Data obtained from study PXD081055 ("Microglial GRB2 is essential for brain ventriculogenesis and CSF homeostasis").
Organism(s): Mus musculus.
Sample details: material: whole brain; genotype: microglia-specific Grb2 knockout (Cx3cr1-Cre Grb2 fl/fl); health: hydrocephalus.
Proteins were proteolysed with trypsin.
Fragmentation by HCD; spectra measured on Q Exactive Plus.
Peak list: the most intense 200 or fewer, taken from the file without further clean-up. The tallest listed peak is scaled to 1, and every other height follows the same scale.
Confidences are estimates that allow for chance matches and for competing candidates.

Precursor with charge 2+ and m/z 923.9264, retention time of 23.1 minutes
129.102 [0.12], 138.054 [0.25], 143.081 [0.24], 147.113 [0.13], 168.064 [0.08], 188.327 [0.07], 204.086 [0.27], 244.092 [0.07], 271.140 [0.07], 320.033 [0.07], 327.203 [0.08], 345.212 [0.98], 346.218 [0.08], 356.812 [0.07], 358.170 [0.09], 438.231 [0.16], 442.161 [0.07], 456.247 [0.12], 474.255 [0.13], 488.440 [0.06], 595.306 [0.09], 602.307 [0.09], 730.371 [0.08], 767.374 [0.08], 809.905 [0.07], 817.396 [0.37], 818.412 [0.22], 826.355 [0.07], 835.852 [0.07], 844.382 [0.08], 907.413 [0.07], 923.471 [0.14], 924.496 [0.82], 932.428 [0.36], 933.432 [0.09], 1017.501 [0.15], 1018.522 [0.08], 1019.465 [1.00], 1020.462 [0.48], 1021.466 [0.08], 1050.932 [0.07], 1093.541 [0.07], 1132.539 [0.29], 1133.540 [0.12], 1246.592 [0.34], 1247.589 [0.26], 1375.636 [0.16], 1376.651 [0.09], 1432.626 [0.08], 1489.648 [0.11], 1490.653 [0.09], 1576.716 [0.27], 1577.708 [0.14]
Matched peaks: y1+ 147.113, y3+ 345.212, y4+ 474.255, y5+ 602.307, y6+ 730.371, y7+ 817.396, y8+ 932.428, y9+ 1019.465, y10+ 1132.539, y11+ 1246.592, y12+ 1375.636, y13+ 1489.648, y14+ 1576.716, b2+ 143.081, b3+ 271.140, b4+ 358.170, y1-H2O+ 129.102, y3-H2O+ 327.203, y4-H2O+ 456.247, y15-NH3++ 844.382, int. NE 244.092, y3+ isotope 346.218, y8+ isotope 933.432, y9+ isotope 1020.462, y9+ 2nd isotope 1021.466, y10+ isotope 1133.540, y11+ isotope 1247.589, y12+ isotope 1376.651, y13+ isotope 1490.653, y14+ isotope 1577.708
Peptide: AAQSNENLSDSQQEPTK (99%)
Mods: none | Molecular formula: C73H119N23O33 | Theoretical neutral mass: 1845.8341 Da | Bond coverage: 14 of 16 | Protein match: YLP motif-containing protein 1 (Ylpm1, D3YWX2) | Residues: 894-910 | Protein's organism: Mus musculus | Order taken from the database: P15-T16